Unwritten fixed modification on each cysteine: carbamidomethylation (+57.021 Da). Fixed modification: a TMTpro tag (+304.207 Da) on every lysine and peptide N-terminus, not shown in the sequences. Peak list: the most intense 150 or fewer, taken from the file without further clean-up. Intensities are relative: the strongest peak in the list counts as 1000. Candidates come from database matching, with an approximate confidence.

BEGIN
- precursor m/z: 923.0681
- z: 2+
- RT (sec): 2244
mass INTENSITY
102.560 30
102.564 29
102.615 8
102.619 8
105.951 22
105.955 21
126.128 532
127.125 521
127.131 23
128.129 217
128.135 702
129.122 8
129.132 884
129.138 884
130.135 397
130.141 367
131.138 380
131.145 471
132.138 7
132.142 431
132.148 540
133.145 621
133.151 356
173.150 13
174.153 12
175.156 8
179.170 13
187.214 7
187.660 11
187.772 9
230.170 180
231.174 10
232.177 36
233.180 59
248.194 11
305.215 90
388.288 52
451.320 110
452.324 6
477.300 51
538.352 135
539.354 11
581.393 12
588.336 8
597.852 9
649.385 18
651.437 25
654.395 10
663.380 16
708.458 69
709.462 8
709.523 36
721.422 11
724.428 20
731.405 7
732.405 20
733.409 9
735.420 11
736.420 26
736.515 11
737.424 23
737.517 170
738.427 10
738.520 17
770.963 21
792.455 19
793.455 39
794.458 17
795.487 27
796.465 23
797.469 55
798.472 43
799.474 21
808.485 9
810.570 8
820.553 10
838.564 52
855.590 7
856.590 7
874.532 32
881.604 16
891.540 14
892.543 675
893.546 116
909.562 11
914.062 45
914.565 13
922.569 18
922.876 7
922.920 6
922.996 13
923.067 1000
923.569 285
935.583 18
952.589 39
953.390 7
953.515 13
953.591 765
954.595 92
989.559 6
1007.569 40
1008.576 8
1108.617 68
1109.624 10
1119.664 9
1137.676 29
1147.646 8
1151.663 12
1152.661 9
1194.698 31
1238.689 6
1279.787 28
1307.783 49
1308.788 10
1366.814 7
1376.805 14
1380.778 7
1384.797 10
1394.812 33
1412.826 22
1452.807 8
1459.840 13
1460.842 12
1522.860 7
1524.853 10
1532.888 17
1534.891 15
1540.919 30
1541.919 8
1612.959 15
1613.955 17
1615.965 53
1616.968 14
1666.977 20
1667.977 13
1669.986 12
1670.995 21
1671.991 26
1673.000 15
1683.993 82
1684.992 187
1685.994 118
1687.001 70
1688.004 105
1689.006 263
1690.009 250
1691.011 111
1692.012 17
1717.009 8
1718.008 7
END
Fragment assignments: {"451.320": "y1", "538.352": "y2", "651.437": "y3", "708.458": "y4", "795.487": "y5", "892.543": "y6", "1007.569": "y7", "1108.617": "y8", "737.517": "b1", "838.564": "b2", "953.591": "b3", "1137.676": "b5", "1194.698": "b6", "597.852": "b6²⁺", "1307.783": "b7", "654.395": "b7²⁺", "1394.812": "b8", "874.532": "y6-H2O", "989.559": "y7-H2O", "820.553": "b2-H2O", "935.583": "b3-H2O", "1119.664": "b5-H2O", "1376.805": "b8-H2O", "709.523": "a1", "810.570": "a2", "1279.787": "a7", "1366.814": "a8", "914.062": "p-H2O²⁺", "923.067": "p²⁺", "305.215": "intact tag", "126.128": "reporter ion", "127.125": "reporter ion", "127.131": "reporter ion", "128.129": "reporter ion", "128.135": "reporter ion", "129.132": "reporter ion", "129.138": "reporter ion", "130.135": "reporter ion", "130.141": "reporter ion", "131.138": "reporter ion", "131.145": "reporter ion", "132.138": "reporter ion", "132.142": "reporter ion", "132.148": "reporter ion", "133.145": "reporter ion", "133.151": "reporter ion", "452.324": "y1+i", "539.354": "y2+i", "709.462": "y4+i", "738.520": "b1+i", "893.546": "y6+i", "914.565": "p-H2O²⁺+i", "923.569": "p²⁺+i", "954.595": "b3+i", "1008.576": "y7+i", "1109.624": "y8+i", "1308.788": "b7+i"}
Plausible peptides:
  KTDPSGLSK (prob. 99%)
Molecular formula: C63[13C]21H144N14[15N]6O24 | Calculated mass: 1844.1189 Da | Precursor mass error: +1.5 ppm | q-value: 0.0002 | Protein match: CD166 antigen (ALCAM, Q13740) | Protein's organism: Homo sapiens | Residues the ladder does not order: none

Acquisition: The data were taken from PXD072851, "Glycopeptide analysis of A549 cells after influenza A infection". Experimental condition: organism: Homo sapiens; influenza A virus; strain: A549; material: cells; fraction: F14. For digestion, trypsin was used. For these spectra the fragmentation method was HCD.